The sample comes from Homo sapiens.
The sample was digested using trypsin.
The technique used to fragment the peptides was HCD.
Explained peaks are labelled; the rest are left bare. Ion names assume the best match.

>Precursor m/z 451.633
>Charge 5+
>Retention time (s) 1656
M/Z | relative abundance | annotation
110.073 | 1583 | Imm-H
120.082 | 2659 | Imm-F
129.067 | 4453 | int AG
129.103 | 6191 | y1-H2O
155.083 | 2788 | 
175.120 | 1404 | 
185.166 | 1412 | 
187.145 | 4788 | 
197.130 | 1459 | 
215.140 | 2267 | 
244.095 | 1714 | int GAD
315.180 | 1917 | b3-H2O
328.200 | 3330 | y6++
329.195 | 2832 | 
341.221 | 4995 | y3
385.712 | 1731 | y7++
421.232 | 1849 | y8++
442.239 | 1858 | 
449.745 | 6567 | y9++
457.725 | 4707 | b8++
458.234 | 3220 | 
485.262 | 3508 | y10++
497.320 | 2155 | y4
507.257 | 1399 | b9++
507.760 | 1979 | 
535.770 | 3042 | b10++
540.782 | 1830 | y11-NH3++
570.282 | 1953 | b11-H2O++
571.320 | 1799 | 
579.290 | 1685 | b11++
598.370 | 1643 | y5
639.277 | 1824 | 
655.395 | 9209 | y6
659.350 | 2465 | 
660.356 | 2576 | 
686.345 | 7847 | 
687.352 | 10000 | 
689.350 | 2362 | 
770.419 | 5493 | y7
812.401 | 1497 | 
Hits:
1. KFGTDHVEVGSQAGADGTRPPK | firm, 99%
Formula: C96H152N30O33; Explained intensity: 58%; Backbone bonds with an ion: 12 of 21; Measured neutral mass: 2253.129 Da